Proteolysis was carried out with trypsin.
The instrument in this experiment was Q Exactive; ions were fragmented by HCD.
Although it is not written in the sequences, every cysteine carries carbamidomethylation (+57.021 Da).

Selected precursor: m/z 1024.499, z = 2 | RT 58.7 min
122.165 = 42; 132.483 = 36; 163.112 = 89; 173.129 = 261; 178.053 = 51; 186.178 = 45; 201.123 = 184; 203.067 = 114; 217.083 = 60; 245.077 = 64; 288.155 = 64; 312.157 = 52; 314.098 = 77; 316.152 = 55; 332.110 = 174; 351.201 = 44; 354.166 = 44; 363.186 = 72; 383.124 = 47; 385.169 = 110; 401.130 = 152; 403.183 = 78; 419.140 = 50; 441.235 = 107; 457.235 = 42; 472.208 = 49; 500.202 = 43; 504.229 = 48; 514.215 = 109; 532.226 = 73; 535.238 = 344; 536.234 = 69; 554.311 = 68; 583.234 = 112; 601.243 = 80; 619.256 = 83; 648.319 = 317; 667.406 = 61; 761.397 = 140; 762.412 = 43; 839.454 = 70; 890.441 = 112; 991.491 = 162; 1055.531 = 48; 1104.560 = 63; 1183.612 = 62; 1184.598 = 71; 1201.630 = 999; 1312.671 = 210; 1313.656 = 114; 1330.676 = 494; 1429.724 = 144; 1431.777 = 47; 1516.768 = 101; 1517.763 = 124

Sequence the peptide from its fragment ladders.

Precursor m/z = 1024.499, charge = 2+, neutral mass = 2046.983 Da.

In the y series, reading runs from the C-terminus and begins at water plus a proton (19.018):
y 363.186: +344.168 = an open gap
y 535.238: +172.052 = perhaps D + G (order unknown)
y 648.319: +113.081 = L/I
y 761.397: +113.078 = L/I
y 890.441: +129.044 = E
y 991.491: +101.050 = T
y 1104.560: +113.069 = L/I
y 1201.630: +97.070 = P
y 1330.676: +129.046 = E
y 1516.768: +186.092 = perhaps W, or S + V (order unknown)
Mass difference, last y ion to MH+: 531.22 = an open gap

b series from the N-terminal end, starting value H+ (1.007):
b2 201.123: +200.116 = perhaps L/I + S, or T + V (order unknown)
b3 288.155: +87.032 = S
b4 403.183: +115.028 = D
b5 532.226: +129.043 = E
b6 619.256: +87.030 = S

b 619.256 plus y 1330.676 differs from the neutral mass plus two protons by 99.07 = V

Together the steps give [200.116]SDESVEPLTELL[172.052][344.168], with each open stretch written as its mass. Any L could be I.

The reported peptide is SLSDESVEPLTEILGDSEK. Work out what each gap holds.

200.116: SL, 200.116 by calculation
172.052: GD, 172.048 by calculation
344.168: SEK, 344.170 by calculation
The whole peptide comes to 2046.984 Da, against 2046.983 measured.

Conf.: almost certain, 99%
Ion assignments:
173.129	a2
201.123	b2
203.067	internal-SD
217.083	internal-ES
245.077	internal-DE
288.155	b3
314.098	internal-SDE-H2O
332.110	internal-SDE
363.186	y3
385.169	b4-H2O
403.183	b4
419.140	internal-SDES
441.235	internal-EPLT
504.229	a5
514.215	b5-H2O
532.226	b5
535.238	y5
601.243	b6-H2O
619.256	b6
648.319	y6
761.397	y7
890.441	y8
991.491	y9
1104.560	y10
1183.612	y11-H2O
1184.598	y11-NH3
1201.630	y11
1312.671	y12-H2O
1313.656	y12-NH3
1330.676	y12
1429.724	y13
1516.768	y14
1517.763	y14 13C